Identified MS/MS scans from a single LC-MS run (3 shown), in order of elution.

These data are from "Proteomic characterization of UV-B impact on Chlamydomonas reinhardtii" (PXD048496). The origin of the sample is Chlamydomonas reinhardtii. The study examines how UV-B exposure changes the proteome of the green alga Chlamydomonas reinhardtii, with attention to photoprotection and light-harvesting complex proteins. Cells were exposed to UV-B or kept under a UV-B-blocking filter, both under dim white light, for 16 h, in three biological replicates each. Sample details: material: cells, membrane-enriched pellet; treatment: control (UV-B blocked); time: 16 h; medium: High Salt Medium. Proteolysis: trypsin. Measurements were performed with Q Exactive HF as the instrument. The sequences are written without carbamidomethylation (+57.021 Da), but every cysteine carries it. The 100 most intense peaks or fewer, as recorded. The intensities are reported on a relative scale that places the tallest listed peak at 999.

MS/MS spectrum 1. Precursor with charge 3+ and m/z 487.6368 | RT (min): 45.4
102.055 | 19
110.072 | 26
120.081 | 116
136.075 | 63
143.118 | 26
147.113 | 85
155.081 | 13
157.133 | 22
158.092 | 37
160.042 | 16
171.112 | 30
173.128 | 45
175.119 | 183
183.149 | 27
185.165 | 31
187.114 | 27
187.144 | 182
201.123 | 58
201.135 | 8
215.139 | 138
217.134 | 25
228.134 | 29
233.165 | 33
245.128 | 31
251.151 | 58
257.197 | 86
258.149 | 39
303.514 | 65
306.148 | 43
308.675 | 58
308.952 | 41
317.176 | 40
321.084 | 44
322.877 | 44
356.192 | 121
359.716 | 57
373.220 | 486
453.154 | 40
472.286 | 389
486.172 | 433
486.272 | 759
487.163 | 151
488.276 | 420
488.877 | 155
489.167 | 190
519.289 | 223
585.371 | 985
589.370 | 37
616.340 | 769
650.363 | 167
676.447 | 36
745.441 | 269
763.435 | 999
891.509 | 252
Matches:
- ILHTINALLVPTR 90%
Modifications: none
Theoretical neutral mass: 1459.8875 Da
Bonds covered: 4 of 12
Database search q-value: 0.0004
Residues whose order the peaks leave open: I1-L8, P11-T12
Annotated peaks:
110.072	imm. H
158.092	y(1)-17
175.119	y(1)
187.114	y(3)^2+
187.144	internal TI-28
215.139	internal TI
228.134	y(4)-17^2+
251.151	internal LH
356.192	y(3)-17
373.220	y(3)
472.286	y(4)
585.371	y(5)
745.441	b(7)-18

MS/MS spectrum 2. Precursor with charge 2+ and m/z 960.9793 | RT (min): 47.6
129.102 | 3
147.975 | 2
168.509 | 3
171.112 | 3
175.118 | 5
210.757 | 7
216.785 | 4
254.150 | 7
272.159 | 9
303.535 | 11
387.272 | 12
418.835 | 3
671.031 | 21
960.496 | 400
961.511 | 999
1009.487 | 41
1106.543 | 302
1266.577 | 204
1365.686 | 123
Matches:
- GITVNAVCPGYADTDLVR 90%
Modifications: only the fixed ones
Theoretical neutral mass: 1919.9411 Da
Bonds covered: 7 of 17
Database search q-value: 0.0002
Residues whose order the peaks leave open: G1-I2, V4-V7, G10-D15, L16-V17
Annotated peaks:
171.112	b(2)
175.118	y(1)
254.150	b(3)-18
272.159	b(3)
387.272	y(3)
1009.487	y(9)
1106.543	y(10)
1266.577	y(11)

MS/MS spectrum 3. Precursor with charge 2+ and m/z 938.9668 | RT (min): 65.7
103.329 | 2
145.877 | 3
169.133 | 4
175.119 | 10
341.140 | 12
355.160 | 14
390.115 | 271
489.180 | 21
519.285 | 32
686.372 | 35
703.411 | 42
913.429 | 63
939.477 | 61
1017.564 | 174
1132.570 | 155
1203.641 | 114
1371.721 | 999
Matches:
- CVM[+15.9949]VPAADGTGVLAGSSIR 90%
Modifications: oxidation on M3
Theoretical neutral mass: 1875.9183 Da
Bonds covered: 6 of 18
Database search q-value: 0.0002
Residues whose order the peaks leave open: C1-V4, P5-A6, A7-D8, G9-V12, L13-A14, G15-I18
Annotated peaks:
175.119	y(1)
355.160	internal PAAD
519.285	y(5)
686.372	y(15)^2+
703.411	y(7)
1017.564	y(11)
1203.641	y(13)
1371.721	y(15)